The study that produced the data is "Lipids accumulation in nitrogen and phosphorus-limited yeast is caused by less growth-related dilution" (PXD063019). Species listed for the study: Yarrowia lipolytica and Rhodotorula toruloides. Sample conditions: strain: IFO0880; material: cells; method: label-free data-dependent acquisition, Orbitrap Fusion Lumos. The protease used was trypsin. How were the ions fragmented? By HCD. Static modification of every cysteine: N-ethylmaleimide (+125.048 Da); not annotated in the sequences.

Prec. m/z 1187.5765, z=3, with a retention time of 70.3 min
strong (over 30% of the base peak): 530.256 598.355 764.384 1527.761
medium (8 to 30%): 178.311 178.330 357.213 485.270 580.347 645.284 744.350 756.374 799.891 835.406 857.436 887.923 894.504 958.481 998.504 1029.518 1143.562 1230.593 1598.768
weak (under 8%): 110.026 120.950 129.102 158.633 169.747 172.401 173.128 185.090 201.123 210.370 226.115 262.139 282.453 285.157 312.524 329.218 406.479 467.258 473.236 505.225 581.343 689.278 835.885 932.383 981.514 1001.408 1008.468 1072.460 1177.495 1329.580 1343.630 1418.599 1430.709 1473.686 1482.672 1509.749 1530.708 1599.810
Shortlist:
- SLGVQLPQASSSSDTASASSTAPSLSNATLVDGPGGDK - 0.90
Mods: none
Formula: C146H242N42O61
Calculated monoisotopic mass: 3559.7126 Da
Precursor error: -1.4 ppm
Matched intensity: 69%
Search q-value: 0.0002
Precursor neutral mass: 3559.708 Da
Stretches of unproven order: S1-L2, G3-V4, P7-A9, S10-A22, S24-L25, P34-G36, D37-K38
Assigned peaks:
ion	m/z
y1-H2O	129.102
a2	173.128
internal-PS	185.090
b2	201.123
y2	262.139
internal-GVQ	285.157
a4	329.218
b4	357.213
b5-H2O	467.258
y5	473.236
b5	485.270
y6	530.256
b6-H2O	580.347
b6	598.355
y7	645.284
y8	744.350
y16++	764.384
y9	857.436
b9	894.504
y10	958.481
y11	1029.518
y12	1143.562
y13	1230.593
y15	1430.709
y16-H2O	1509.749
y16	1527.761
b17-H2O	1598.768